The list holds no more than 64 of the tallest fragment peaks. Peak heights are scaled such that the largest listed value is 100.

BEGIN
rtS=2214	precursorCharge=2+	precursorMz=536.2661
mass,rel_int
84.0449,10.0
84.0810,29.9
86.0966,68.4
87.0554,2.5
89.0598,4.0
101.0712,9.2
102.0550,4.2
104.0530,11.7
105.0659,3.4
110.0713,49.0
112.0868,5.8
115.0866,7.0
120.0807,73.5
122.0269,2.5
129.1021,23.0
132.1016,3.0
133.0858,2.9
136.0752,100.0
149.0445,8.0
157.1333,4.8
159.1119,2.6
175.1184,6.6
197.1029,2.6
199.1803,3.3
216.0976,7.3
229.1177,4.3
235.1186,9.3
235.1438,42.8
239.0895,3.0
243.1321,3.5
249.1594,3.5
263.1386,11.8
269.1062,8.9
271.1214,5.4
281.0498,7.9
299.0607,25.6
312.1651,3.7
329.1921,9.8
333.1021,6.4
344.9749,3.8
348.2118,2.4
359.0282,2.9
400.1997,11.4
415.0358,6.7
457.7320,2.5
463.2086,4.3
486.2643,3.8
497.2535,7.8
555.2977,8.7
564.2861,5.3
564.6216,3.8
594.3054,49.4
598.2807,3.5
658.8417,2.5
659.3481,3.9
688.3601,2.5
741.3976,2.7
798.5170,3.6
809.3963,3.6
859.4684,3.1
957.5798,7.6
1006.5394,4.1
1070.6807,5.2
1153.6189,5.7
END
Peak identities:
mz,ion
132.1016,y1 +L
400.1997,y3 +HM
497.2535,y4 +P
594.3054,y5 +P
263.1386,b2 +VY
809.3963,b7
235.1438,a2
216.0976,int. SQ
235.1186,int. PH
269.1062,int. HM
463.2086,int. PPHM
84.0449,Imm-Q-NH3
86.0966,Imm-L/I
101.0712,Imm-Q
104.0530,Imm-M
110.0713,Imm-H
136.0752,Imm-Y
Rank 1: VYSQPPHML (98%)
Mods: none
Chemical formula: C49H74N12O13S
Calculated monoisotopic mass: 1070.5219 Da
Intensity explained: 54%
Bonds covered: 6 of 8
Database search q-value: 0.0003
Taxon: Homo sapiens
Observed mass: 1070.518 Da
Order taken from the database: V1-Y2, S3-Q4

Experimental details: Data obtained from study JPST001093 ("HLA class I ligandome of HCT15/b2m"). Sample: Homo sapiens. Protease: none. For these measurements the instrument was Q Exactive.